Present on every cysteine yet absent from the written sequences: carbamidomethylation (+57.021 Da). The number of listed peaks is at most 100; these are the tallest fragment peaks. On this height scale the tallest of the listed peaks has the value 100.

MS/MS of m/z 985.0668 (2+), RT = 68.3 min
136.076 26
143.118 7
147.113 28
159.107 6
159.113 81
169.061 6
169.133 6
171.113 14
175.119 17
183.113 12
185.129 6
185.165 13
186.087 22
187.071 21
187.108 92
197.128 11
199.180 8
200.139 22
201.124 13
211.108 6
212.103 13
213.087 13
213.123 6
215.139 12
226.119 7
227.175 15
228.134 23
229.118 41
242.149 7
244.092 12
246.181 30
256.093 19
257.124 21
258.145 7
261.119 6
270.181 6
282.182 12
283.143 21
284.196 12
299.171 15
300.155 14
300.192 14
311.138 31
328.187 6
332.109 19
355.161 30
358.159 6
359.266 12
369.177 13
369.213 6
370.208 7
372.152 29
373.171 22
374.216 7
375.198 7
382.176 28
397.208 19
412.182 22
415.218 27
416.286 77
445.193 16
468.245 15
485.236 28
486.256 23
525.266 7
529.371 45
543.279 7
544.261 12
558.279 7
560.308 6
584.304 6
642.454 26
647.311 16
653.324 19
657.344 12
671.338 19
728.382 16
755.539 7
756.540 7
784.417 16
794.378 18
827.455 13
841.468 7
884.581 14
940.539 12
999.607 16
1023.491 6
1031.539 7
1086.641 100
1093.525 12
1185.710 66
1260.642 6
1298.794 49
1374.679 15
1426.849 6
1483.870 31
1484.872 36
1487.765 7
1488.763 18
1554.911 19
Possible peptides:
  SVIDAGQLVSDEIILGLVK | very high
Calculated monoisotopic mass: 1968.1143 Da | Bond coverage: 17 of 18 | Protein's organism: Aliivibrio salmonicida | Precursor neutral mass: 1968.119 Da
Interpreted peaks:
m/z 147.113: y1
m/z 246.181: y2
m/z 359.266: y3
m/z 416.286: y4
m/z 529.371: y5
m/z 642.454: y6
m/z 755.539: y7
m/z 884.581: y8
m/z 999.607: y9
m/z 1086.641: y10
m/z 1185.710: y11
m/z 1298.794: y12
m/z 1426.849: y13
m/z 1483.870: y14
m/z 1554.911: y15
m/z 187.108: b2
m/z 300.192: b3
m/z 415.218: b4
m/z 486.256: b5
m/z 543.279: b6
m/z 671.338: b7
m/z 784.417: b8
m/z 282.182: b3-H2O
m/z 397.208: b4-H2O
m/z 468.245: b5-H2O
m/z 525.266: b6-H2O
m/z 653.324: b7-H2O
m/z 159.113: a2
m/z 143.118: int LG-CO
m/z 171.113: int LG
m/z 186.087: int GQ
m/z 187.071: int DA
m/z 199.180: int II-CO
m/z 201.124: int ID-CO
m/z 227.175: int II
m/z 229.118: int ID
m/z 242.149: int QL
m/z 244.092: int DAG
m/z 257.124: int AGQ
m/z 270.181: int GLV
m/z 284.196: int ILG
m/z 299.171: int GQL
m/z 300.155: int IDA
m/z 328.187: int VID
m/z 332.109: int SDE
m/z 358.159: int DEI
m/z 370.208: int AGQL
m/z 372.152: int DAGQ
m/z 445.193: int SDEI
m/z 1484.872: y14 13C

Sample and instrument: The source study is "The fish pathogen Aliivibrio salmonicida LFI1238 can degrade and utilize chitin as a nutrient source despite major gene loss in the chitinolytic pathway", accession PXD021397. In terms of species, the sample is from Aliivibrio salmonicida LFI1238. Recorded for this sample: strain: LFI1238; medium: minimal medium with 1% beta-chitin as sole carbon source; time: mid-exponential phase. The digestion used trypsin. MS/MS on Q Exactive, fragmentation by HCD.